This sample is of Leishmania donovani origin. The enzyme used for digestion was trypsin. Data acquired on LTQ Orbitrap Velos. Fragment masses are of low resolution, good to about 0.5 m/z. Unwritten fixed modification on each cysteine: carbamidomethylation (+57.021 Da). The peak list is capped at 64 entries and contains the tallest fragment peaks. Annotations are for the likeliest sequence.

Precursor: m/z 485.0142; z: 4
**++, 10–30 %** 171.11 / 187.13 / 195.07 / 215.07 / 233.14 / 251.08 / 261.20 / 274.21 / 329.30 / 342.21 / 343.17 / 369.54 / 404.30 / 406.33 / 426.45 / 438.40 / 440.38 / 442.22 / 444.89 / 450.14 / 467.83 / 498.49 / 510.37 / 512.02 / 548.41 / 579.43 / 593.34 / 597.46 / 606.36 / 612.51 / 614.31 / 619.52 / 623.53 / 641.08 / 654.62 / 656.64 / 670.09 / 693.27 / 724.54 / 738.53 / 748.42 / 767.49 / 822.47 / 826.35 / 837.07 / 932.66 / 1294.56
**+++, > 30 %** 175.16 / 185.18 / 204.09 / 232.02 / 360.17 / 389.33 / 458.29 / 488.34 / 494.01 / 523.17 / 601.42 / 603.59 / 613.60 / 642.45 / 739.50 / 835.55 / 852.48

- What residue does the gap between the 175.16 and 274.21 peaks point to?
  Gap of 99.05 observed, consistent with residue mass 99.07 for valine (V).

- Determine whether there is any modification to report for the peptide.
  No, there is none to report.

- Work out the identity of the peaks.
  m/z 175.16: y1
m/z 185.18: b2
m/z 274.21: y2
m/z 442.22: b4
m/z 458.29: y9²⁺
m/z 494.01: y10²⁺
m/z 512.02: b10²⁺
m/z 593.34: b6-NH3
m/z 670.09: b14²⁺
m/z 738.53: b15²⁺
m/z 739.50: b7
m/z 748.42: y15²⁺
m/z 852.48: b8

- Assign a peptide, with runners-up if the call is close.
  IAEKPAELVAGMGAHSTVR (confidence 0.99)

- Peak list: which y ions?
  y1, y2, y9, y10 and y15.

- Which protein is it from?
  Cytosol aminopeptidase family, catalytic domain protein (CGC21_17145, A0A3S7WXR2), residues 100 to 118 (other genes whose proteins hold it: 2).

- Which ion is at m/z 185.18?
  m/z 185.18 is labelled b2, which refers to the first 2 residues (IA), charge 1+.